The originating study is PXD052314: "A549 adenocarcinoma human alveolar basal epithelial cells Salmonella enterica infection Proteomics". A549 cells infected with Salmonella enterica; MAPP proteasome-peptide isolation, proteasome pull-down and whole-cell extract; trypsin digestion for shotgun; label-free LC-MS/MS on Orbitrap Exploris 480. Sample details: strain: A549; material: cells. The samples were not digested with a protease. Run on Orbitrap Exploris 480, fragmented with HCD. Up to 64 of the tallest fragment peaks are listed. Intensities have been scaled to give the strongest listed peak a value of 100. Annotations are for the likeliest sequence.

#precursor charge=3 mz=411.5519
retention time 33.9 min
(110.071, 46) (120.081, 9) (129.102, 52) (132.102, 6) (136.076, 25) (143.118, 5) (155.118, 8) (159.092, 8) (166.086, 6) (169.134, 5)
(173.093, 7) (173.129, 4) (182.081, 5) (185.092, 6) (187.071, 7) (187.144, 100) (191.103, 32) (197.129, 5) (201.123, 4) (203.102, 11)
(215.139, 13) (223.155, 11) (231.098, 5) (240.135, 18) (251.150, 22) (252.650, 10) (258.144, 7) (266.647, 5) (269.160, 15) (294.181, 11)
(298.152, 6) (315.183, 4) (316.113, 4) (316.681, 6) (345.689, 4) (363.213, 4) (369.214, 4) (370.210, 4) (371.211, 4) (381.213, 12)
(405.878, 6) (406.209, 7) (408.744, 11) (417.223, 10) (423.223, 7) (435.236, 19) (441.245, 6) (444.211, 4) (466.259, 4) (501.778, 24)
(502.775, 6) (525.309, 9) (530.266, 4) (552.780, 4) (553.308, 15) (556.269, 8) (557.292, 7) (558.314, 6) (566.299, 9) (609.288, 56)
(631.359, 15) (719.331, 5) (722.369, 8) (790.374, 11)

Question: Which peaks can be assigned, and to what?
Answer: 132.10 = y1; 269.16 = y2; 370.21 = y3; 441.25 = y4; 556.27 = y5; 719.33 = y6; 790.37 = y7; 552.78 = y9^2+; 315.18 = b2; 251.15 = y2-H2O; 298.15 = b2-NH3; 423.22 = b7-H2O^2+; 405.88 = parent-NH3^3+; 110.07 = H immonium; 136.08 = Y immonium; 159.09 = W immonium; 406.21 = parent-NH3^3+ iso1

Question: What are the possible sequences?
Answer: KWKAYDATHL (99%)

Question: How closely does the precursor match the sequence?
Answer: The mass error is -0.9 ppm, as the calculated m/z is 411.5523.

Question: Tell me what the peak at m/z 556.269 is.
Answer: m/z 556.269, ion y5, the last 5 residues (DATHL), charge 1+.

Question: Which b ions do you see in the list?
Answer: b2.